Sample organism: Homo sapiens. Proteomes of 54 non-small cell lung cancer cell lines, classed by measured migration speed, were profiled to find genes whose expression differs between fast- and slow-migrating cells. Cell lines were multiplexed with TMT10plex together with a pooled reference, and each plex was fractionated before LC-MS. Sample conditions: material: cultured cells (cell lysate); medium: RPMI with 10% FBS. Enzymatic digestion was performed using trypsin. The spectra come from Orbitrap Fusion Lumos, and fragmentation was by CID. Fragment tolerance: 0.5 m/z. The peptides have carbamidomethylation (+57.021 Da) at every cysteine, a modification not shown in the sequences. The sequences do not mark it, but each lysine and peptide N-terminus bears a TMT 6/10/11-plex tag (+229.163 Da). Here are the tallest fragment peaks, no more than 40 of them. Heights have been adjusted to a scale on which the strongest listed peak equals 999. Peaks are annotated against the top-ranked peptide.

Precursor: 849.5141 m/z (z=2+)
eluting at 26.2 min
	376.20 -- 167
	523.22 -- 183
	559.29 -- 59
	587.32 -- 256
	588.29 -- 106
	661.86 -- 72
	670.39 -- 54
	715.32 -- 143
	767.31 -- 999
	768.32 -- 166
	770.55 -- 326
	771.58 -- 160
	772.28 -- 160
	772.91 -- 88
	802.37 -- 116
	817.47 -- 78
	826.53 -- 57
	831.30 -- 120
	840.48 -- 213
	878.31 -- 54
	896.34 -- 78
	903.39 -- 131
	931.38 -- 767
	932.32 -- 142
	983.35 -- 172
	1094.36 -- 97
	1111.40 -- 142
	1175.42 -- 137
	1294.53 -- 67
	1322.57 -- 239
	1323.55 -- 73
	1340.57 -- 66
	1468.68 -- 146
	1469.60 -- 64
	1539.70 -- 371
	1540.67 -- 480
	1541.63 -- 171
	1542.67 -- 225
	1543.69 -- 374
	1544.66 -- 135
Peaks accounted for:
376.20,y1 +K
523.22,y2 +F
670.39,y3 +F
767.31,y4 +P
896.34,y5 +E
983.35,y6 +S
1111.40,y7 +Q
587.32,b1 +K
715.32,b2 +Q
802.37,b3 +S
931.38,b4 +E
1175.42,b6 +PF
1322.57,b7 +F
661.86,b7++
878.31,y5-H2O
1094.36,y7-NH3
559.29,a1
903.39,a4
1294.53,a7
840.48,prec-H2O++
588.29,b1 M+1
768.32,y4 M+1
932.32,b4 M+1
1323.55,b7 M+1
Call: KQSEPFFK, confident
Formula: C72[13C]12H131N14[15N]3O19 | Monoisotopic mass: 1697.0121 Da | Error: +0.9 ppm | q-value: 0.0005 | From protein: Glucose-6-phosphate 1-dehydrogenase (G6PD, P11413) | Position in protein: 82-89 | Organism: Homo sapiens | Precursor neutral mass: 1697.014 Da | Stretches of unproven order: none